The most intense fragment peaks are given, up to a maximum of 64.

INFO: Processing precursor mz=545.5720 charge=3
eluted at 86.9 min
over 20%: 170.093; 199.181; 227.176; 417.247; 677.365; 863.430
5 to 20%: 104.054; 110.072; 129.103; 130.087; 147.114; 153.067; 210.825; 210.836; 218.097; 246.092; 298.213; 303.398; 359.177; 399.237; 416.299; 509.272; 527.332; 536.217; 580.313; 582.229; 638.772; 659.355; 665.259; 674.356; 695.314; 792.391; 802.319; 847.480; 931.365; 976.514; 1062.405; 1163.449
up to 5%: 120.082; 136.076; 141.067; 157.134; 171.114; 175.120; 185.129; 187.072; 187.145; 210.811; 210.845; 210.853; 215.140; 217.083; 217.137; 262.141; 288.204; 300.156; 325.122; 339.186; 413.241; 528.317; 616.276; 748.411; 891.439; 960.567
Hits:
#1 NMLLTMEHEC[Carbamidomethyl]NDK (confidence 99%)
Modified residues: carbamidomethylation on C10
Mass error: +2.6 ppm
Bond coverage: 10 of 12
Observed mass: 1633.694 Da
Residues the ladder does not order: N1-M2, C10-N11
Ions assigned: 147.11 = y1; 262.14 = y2; 536.22 = y4; 665.26 = y5; 802.32 = y6; 931.37 = y7; 1062.41 = y8; 1163.45 = y9; 582.23 = y9^2; 638.77 = y10^2; 695.31 = y11^2; 246.09 = b2; 359.18 = b3; 129.10 = y1-H2O; 130.09 = y1-NH3; 218.10 = a2; 104.05 = immonium M; 110.07 = immonium H
Likely interfering peptide: LLADPAGGFTK, charge 2, m/z 545.30; its peaks: 227.18 = b2; 298.21 = b3; 413.24 = b4; 509.27 = y5; 580.31 = y6; 677.37 = y7; 792.39 = y8; 863.43 = y9; 976.51 = y10

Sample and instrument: Sample organism: Drosophila melanogaster. The enzyme used for digestion was trypsin. Fragmentation mode: HCD.